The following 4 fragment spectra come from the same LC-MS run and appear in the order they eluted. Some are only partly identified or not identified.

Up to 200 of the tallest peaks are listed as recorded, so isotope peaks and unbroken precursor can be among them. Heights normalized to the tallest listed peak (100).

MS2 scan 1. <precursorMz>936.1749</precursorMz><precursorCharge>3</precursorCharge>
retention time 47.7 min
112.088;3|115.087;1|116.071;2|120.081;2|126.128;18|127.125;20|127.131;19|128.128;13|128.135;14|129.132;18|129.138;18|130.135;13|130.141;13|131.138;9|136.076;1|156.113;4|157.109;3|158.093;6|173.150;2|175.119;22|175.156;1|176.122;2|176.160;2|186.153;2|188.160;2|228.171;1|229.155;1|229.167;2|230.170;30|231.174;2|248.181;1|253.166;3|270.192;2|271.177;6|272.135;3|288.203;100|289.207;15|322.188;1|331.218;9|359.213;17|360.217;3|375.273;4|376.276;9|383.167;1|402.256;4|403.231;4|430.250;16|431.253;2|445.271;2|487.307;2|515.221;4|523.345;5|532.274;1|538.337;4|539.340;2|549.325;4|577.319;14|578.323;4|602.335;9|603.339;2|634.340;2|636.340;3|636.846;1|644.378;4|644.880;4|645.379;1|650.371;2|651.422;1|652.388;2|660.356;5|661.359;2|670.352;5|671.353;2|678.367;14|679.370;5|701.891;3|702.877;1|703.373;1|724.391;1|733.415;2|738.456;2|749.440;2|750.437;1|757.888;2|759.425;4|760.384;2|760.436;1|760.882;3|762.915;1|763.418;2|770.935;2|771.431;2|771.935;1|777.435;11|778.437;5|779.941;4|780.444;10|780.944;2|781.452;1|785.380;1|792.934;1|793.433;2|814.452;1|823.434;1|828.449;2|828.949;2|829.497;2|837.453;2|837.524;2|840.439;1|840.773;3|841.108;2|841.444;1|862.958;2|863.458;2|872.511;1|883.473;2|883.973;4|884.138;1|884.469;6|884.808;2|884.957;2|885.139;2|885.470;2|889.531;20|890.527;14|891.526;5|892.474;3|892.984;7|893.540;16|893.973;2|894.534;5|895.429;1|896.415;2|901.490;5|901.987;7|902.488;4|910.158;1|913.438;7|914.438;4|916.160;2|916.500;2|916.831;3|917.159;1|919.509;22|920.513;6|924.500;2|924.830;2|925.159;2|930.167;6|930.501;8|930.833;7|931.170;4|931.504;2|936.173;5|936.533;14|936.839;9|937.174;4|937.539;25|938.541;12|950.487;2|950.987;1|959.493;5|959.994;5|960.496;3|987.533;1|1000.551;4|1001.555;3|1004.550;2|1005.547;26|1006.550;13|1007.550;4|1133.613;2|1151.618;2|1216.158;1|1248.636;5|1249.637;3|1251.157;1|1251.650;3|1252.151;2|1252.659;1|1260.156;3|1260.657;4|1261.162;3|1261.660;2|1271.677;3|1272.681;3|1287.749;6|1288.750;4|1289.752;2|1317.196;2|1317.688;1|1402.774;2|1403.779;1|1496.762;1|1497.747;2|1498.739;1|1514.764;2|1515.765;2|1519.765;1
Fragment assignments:
288.203: y2
230.170: tag ion
1005.547: b7
175.119: y1
889.531: y5
127.125: reporter
127.131: reporter
129.138: reporter
126.128: reporter
129.132: reporter
359.213: b1
430.250: b2
289.207: y2 M+1
890.527: y5 M+1
128.135: reporter
678.367: b4
577.319: b3
130.141: reporter
130.135: reporter
1006.550: b7 M+1
128.128: reporter
777.435: b5
602.335: int DK(tmt)E
131.138: reporter
331.218: a1
930.501: p-H2O+++ M+1
901.987: b14++
930.833: p-H2O+++ M+2
158.093: y1-NH3
1287.749: y9
930.167: p-H2O+++
271.177: y2-NH3
959.994: b15++ M+1
778.437: b5 M+1
660.356: b4-H2O
679.370: b4 M+1
901.490: y13++
959.493: b15++
1248.636: b9
936.173: p+++
891.526: y5 M+2
931.170: p-H2O+++ M+3
644.378: y9++
779.941: y11++
1260.657: b18++ M+1
402.256: a2
1007.550: b7 M+2
549.325: a3
1288.750: y9 M+1
515.221: int DQN(deam)R
759.425: b5-H2O
403.231: y3
578.323: b3 M+1
902.488: b14++ M+1
644.880: y9++ M+1
1261.162: b18++ M+2
960.496: b15++ M+2
892.474: y13-H2O++
1260.156: b18++
701.891: y10++
1251.650: b18-NH3++
760.882: b11++ M+1
272.135: int N(deam)R
112.088: immonium R-NH3
360.217: b1 M+1
157.109: y1-H2O
1249.637: b9 M+1
749.440: a5
770.935: y11-H2O++
431.253: b2 M+1
760.384: b11++
487.307: int K(tmt)E
771.431: y11-H2O++ M+1
445.271: y5++
1004.550: y6
828.949: y12-NH3++
176.122: y1 M+1
1133.613: b8
950.487: b15-H2O++
1261.660: b18++ M+3
661.359: b4-H2O M+1
650.371: a4
837.453: y12++
1402.774: y10
1289.752: y9 M+2
603.339: int DK(tmt)E M+1
1252.151: b18-NH3++ M+1
231.174: tag ion M+1
120.081: immonium F
270.192: y2-H2O
828.449: y12-H2O++
1252.659: b18-NH3++ M+2
987.533: b7-H2O
950.987: b15-H2O++ M+1
771.935: y11-H2O++ M+2
702.877: b10++
750.437: a5 M+1
872.511: b6-H2O
645.379: y9++ M+2
1251.157: b18-H2O++
532.274: y4
703.373: b10++ M+1
1519.765: b11
1403.779: y10 M+1
Top candidate: (tmt)-EAFTVIDQN(deam)RDGIIDK(tmt)EDLR
Match probability: 99%
Mods: a TMT 6/10/11-plex tag on the N-terminus, deamidation on N9 and a TMT 6/10/11-plex tag on K16
Molecular formula: C116[13C]8H202N30[15N]2O41
Calculated mass: 2805.4914 Da
Explained intensity: 70%

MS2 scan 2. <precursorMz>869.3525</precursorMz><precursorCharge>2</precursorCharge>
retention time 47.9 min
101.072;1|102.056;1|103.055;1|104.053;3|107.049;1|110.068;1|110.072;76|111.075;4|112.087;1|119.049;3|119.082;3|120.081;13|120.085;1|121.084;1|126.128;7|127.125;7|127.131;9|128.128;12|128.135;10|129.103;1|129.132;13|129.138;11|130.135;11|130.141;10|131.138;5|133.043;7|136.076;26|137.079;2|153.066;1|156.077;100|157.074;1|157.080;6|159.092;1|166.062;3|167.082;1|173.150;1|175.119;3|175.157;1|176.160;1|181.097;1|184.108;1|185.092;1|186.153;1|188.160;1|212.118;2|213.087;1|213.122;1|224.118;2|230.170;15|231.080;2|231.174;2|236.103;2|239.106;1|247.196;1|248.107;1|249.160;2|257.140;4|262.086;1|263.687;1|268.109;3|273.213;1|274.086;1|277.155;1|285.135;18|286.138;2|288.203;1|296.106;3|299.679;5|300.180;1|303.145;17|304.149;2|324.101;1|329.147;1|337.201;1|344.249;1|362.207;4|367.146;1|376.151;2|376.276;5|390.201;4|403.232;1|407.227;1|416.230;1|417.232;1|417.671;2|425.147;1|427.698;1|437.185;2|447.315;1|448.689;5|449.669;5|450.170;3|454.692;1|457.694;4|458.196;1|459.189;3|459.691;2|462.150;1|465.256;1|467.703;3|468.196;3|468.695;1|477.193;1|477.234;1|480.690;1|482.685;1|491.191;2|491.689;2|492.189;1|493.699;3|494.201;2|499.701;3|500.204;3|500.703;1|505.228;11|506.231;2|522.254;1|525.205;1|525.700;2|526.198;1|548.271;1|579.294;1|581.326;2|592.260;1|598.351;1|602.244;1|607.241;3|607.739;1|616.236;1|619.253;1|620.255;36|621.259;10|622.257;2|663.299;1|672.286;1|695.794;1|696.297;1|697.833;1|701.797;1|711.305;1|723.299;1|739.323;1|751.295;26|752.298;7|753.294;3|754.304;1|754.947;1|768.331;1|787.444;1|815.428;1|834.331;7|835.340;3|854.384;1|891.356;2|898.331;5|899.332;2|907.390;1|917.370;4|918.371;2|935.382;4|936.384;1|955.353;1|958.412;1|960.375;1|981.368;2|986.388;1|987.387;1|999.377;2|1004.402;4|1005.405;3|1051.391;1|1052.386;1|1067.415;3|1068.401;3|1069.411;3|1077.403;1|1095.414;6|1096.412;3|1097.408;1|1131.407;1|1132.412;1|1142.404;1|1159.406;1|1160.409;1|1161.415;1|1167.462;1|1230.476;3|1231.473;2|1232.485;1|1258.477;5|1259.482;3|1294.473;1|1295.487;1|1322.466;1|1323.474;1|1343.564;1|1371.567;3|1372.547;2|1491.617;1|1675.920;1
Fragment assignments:
156.077: y1
110.072: immonium H
620.255: b3
136.076: immonium Y
751.295: b4
285.135: y2-H2O
303.145: y2
230.170: tag ion
120.081: immonium F
129.132: reporter
128.128: reporter
130.135: reporter
129.138: reporter
505.228: b2
128.135: reporter
130.141: reporter
621.259: b3 M+1
127.131: reporter
834.331: b5-CH4SO
752.298: b4 M+1
127.125: reporter
133.043: immonium C(cam)
126.128: reporter
157.080: y1 M+1
1095.414: b7-CH4SO
1258.477: b8-CH4SO
131.138: reporter
898.331: b5
390.201: b1
111.075: immonium H M+1
935.382: b6-CH4SO
362.207: a1
1259.482: b8-CH4SO M+1
835.340: b5-CH4SO M+1
296.106: int C(cam)Y-CO
104.053: immonium M
1096.412: b7-CH4SO M+1
1371.567: b9-CH4SO
304.149: y2 M+1
286.138: y2-H2O M+1
622.257: b3 M+2
137.079: immonium Y M+1
981.368: b6-H2O
999.377: b6
899.332: b5 M+1
231.174: tag ion M+1
437.185: int C(cam)YL
506.231: b2 M+1
249.160: int YL-CO
1159.406: b7
1097.408: b7-CH4SO M+2
1322.466: b8
416.230: y3
262.086: int TC(cam)
121.084: immonium F M+1
324.101: int C(cam)Y
936.384: b6-CH4SO M+1
1160.409: b7 M+1
1132.412: a7 M+1
1323.474: b8 M+1
592.260: a3
739.323: y5
602.244: b3-H2O
723.299: a4
1131.407: a7
477.234: a2
417.232: y3 M+1
277.155: int YL
1295.487: a8 M+1
1294.473: a8
425.147: int TC(cam)Y
579.294: y4
1161.415: b7 M+2
Top candidate: (tmt)-C(cam)DDMM(ox)TC(cam)YLFH
Match probability: 99%
Mods: a TMT 6/10/11-plex tag on the N-terminus, carbamidomethylation on C1, oxidation on M5 and carbamidomethylation on C7
Molecular formula: C70[13C]4H109N16[15N]O23S4
Calculated mass: 1736.6870 Da
Explained intensity: 76%
Peptide ends: one end was not made by the enzyme

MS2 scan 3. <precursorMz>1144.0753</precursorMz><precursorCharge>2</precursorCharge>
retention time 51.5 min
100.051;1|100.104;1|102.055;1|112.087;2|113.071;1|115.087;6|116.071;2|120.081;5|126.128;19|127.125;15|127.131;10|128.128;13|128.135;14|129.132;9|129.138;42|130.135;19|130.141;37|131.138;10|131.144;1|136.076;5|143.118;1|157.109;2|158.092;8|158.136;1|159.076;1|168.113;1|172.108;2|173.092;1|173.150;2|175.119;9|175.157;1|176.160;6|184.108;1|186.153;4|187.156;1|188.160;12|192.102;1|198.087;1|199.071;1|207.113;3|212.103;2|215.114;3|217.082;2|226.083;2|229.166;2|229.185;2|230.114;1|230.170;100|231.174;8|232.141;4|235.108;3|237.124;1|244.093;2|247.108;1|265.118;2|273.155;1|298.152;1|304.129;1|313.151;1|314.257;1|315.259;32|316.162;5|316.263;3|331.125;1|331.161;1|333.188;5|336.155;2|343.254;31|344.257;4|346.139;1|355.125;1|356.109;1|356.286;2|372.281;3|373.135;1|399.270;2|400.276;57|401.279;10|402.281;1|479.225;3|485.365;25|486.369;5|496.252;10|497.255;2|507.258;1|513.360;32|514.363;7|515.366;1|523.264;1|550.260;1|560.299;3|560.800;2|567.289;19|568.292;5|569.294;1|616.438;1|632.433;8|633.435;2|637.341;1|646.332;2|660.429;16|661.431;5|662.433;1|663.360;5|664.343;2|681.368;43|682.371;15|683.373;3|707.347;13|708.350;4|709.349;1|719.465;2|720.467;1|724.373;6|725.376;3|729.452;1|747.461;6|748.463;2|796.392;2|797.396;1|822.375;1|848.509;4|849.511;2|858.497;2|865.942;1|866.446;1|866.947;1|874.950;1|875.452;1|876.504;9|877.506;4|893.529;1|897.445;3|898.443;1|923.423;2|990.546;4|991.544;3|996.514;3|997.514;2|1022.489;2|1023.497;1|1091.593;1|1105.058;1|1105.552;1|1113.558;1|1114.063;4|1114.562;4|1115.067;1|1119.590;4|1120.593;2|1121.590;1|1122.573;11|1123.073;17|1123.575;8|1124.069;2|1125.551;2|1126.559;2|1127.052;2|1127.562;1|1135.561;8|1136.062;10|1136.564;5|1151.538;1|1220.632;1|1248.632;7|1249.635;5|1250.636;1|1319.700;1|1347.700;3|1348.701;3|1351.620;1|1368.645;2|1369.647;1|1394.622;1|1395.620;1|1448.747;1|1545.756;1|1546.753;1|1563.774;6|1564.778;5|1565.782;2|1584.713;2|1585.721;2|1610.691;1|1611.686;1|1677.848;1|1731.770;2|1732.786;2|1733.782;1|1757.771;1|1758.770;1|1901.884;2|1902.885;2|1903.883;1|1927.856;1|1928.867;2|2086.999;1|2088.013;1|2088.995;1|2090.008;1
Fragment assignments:
230.170: tag ion
400.276: b2
129.138: reporter
130.141: reporter
513.360: b3
315.259: a1
343.254: b1
485.365: a3
567.289: y5
130.135: reporter
126.128: reporter
660.429: b4
127.125: reporter
128.135: reporter
128.128: reporter
401.279: b2 M+1
131.138: reporter
496.252: y4
127.131: reporter
876.504: b6
175.119: y1
129.132: reporter
231.174: tag ion M+1
158.092: y1-NH3
632.433: a4
514.363: b3 M+1
1248.632: b9
747.461: b5
1563.774: b12
333.188: y3
486.369: a3 M+1
136.076: immonium Y
568.292: y5 M+1
1249.635: b9 M+1
316.162: y3-NH3
1564.778: b12 M+1
120.081: immonium F
661.431: b4 M+1
990.546: b7
344.257: b1 M+1
1119.590: b8
877.506: b6 M+1
848.509: a6
232.141: y2
1347.700: b10
316.263: a1 M+1
1348.701: b10 M+1
991.544: b7 M+1
372.281: a2
207.113: int FS-CO
215.114: y2-NH3
479.225: y4-NH3
235.108: int FS
748.463: b5 M+1
244.093: int EN
497.255: y4 M+1
112.087: immonium R-NH3
1120.593: b8 M+1
633.435: a4 M+1
719.465: a5
265.118: int YT
1565.782: b12 M+2
157.109: y1-H2O
858.497: b6-H2O
849.511: a6 M+1
217.082: int SE
226.083: int EN-H2O
336.155: int AYT
373.135: int ENE
131.144: reporter
1091.593: a8
729.452: b5-H2O
550.260: y5-NH3
199.071: int SE-H2O
1250.636: b9 M+2
1319.700: a10
402.281: b2 M+2
1121.590: b8 M+2
1546.753: b12-NH3
1448.747: b11
720.467: a5 M+1
237.124: int YT-CO
355.125: int ENE-H2O
515.366: b3 M+2
102.055: immonium E
159.076: int TG
662.433: b4 M+2
331.125: int SEN
1220.632: a9
569.294: y5 M+2
1545.756: b12-H2O
247.108: int YT-H2O
Top candidate: (tmt)-IGIFSENEEVTDRAYTGR picked at isotope +1
Match probability: 90%
Mods: a TMT 6/10/11-plex tag on the N-terminus
Molecular formula: C96[13C]4H157N26[15N]O34
Calculated mass: 2285.1491 Da
Explained intensity: 70%

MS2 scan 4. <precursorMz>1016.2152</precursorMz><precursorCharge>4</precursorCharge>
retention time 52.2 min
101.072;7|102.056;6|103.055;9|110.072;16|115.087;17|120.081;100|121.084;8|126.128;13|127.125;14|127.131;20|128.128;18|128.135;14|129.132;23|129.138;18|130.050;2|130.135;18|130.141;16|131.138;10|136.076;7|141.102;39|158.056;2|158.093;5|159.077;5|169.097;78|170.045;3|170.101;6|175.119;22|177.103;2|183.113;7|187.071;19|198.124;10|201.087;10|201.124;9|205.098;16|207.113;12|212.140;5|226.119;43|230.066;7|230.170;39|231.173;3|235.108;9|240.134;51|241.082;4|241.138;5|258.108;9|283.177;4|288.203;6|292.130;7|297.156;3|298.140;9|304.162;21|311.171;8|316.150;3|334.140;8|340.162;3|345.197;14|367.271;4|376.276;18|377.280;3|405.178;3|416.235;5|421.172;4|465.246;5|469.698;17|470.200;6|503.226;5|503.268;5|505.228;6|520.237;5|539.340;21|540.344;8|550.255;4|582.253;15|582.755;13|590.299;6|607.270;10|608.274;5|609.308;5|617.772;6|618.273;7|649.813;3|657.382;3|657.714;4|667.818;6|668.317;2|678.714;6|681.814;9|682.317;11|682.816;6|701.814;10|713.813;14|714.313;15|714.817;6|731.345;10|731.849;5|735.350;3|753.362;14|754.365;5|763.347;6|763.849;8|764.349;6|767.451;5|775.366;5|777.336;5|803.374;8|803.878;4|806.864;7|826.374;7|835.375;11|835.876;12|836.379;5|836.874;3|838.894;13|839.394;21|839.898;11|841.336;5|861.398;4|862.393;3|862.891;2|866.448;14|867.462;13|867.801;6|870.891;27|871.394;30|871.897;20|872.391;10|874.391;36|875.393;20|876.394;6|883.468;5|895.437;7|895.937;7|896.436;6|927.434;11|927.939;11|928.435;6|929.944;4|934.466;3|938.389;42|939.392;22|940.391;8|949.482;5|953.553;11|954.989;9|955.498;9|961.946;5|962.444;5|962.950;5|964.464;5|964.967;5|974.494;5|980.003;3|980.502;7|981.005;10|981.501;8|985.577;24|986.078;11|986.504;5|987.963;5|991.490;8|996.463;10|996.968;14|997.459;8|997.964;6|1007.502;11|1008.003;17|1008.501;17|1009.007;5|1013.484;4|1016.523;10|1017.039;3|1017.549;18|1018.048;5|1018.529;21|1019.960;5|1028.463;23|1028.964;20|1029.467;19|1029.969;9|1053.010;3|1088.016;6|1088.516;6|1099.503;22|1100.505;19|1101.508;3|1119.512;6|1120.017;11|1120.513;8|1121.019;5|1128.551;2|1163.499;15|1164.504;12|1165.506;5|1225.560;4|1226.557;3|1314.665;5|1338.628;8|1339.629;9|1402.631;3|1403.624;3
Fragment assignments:
120.081: immonium F
240.134: int APA
938.389: y8
230.170: tag ion
874.391: y8-CH4SO
871.394: b14++ M+1
870.891: b14++
1028.463: b17++
129.132: reporter
175.119: y1
1099.503: y10-CH4SO
939.392: y8 M+1
304.162: y2
871.897: b14++ M+2
127.131: reporter
875.393: y8-CH4SO M+1
1028.964: b17++ M+1
1100.505: y10-CH4SO M+1
1029.467: b17++ M+2
128.128: reporter
129.138: reporter
130.135: reporter
469.698: y8++
110.072: immonium H
130.141: reporter
714.313: b10++ M+1
1163.499: y10
582.253: y10++
713.813: b10++
866.448: b6
753.362: b5
128.135: reporter
345.197: b1
127.125: reporter
126.128: reporter
582.755: y10++ M+1
835.876: b13++ M+1
1164.504: y10 M+1
927.939: b15++ M+1
835.375: b13++
927.434: b15++
1120.017: b19-H2O++ M+1
131.138: reporter
701.814: y13++
607.270: y5
1339.629: y13-CH4SO M+1
258.108: int GEA
298.140: int EAP
1029.969: b17++ M+3
763.849: b11++ M+1
1338.628: y13-CH4SO
940.391: y8 M+2
334.140: int FGE
121.084: immonium F M+1
1120.513: b19-H2O++ M+2
311.171: int APAA
101.072: immonium Q
292.130: int SFG
826.374: b13-H2O++
136.076: immonium Y
806.864: b12++
618.273: y11++ M+1
928.435: b15++ M+2
617.772: y11++
102.056: immonium E
876.394: y8-CH4SO M+2
1119.512: b19-H2O++
763.347: b11++
714.817: b10++ M+2
470.200: y8++ M+1
764.349: b11++ M+2
590.299: b4
961.946: b16-H2O++
1121.019: b19-H2O++ M+3
520.237: y4
1165.506: y10 M+2
241.138: int APA M+1
841.336: y7
777.336: y7-CH4SO
962.950: b16-H2O++ M+2
158.093: y1-NH3
754.365: b5 M+1
836.379: b13++ M+2
503.268: b3
416.235: b2
465.246: int PAAPQ
962.444: b16-H2O++ M+1
608.274: y5 M+1
1225.560: y24++
421.172: y7++
550.255: y10-CH4SO++
316.150: int LSD
405.178: int FGEA
297.156: int APQ
1101.508: y10-CH4SO M+2
836.874: b13++ M+3
735.350: b5-H2O
1403.624: y13 M+1
1402.631: y13
231.173: tag ion M+1
Top candidate: (tmt)-DASSYLM(diox)MEHVSGALSDLSFGEAPAAPQPSM(ox)SSEER
Match probability: 50%
Competing matches: (tmt)-DASSYLMM(diox)EHVSGALSDLSFGEAPAAPQPSM(ox)SSEER (40%)
Same sequence; the site is what is uncertain.

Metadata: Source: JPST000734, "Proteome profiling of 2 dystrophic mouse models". This one is from Mus musculus. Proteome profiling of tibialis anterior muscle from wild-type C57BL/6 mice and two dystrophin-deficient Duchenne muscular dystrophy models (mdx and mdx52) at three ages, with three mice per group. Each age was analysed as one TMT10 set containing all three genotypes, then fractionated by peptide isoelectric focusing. Sample details: strain: C57BL/6 background; material: tibialis anterior muscle; health: mixed: healthy and Duchenne muscular dystrophy models; multiplexed genotypes: wild type, mdx, mdx52 (3 mice each); fraction: IEF fraction 17. Protease used: trypsin. Measured on Q Exactive (HCD).